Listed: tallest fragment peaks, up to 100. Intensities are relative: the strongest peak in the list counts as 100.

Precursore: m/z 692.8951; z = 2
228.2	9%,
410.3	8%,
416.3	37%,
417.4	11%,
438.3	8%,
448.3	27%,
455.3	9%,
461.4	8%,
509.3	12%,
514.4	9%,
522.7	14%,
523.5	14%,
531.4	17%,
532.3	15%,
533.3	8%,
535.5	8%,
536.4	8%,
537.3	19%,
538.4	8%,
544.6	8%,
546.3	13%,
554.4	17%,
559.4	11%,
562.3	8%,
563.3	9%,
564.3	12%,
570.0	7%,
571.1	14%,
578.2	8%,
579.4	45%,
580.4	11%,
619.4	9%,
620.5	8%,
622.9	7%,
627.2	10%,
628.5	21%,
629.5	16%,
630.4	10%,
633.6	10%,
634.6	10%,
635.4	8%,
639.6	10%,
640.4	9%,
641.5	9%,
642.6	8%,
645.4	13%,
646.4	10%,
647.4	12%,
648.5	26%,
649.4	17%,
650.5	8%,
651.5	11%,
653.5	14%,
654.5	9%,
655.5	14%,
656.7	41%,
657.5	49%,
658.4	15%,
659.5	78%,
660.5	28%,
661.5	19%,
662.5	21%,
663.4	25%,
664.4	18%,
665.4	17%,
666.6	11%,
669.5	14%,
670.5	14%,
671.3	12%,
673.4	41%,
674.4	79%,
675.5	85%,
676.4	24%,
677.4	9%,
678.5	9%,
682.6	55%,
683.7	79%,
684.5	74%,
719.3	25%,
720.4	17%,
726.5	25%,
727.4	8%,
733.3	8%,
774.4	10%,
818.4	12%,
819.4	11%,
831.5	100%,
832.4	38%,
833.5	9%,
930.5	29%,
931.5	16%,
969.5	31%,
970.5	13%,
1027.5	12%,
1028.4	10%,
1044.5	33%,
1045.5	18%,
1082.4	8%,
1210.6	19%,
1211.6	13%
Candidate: AGVLNVGDKDLKR
Assignment confidence: very strong
Modified residues: none | Elemental formula: C59H105N19O19 | Calculated mass: 1383.7834 Da | Matched intensity: 39% | Bond coverage: 10 of 12 | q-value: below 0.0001 | Observed mass: 1383.776 Da | Residues the ladder does not order: G2-V3, L11-K12
Marked peaks: 831.5: y7, 683.7: precursor-H2O^2, 659.5: y5, 657.5: y12^2, 579.4: y10^2, 832.4: y7 13C, 416.3: y3, 1044.5: y9, 969.5: b10, 930.5: y8, 660.5: y5 13C, 726.5: b8, 1210.6: b12, 537.3: b6-NH3, 1045.5: y9 13C, 554.4: b6, 531.4: y4, 931.5: y8 13C, 970.5: b10 13C, 1211.6: b12 13C, 417.4: y3 13C, 774.4: y6, 455.3: b5, 228.2: b3, 536.4: b6-H2O, 438.3: b5-NH3, 538.4: b6-NH3 13C, 727.4: b8 13C

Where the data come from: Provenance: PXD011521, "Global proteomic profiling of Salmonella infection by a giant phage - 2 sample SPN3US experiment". Proteolysis was carried out with trypsin. Recorded on LTQ Orbitrap Velos. Fragment m/z values are accurate only to about 0.5.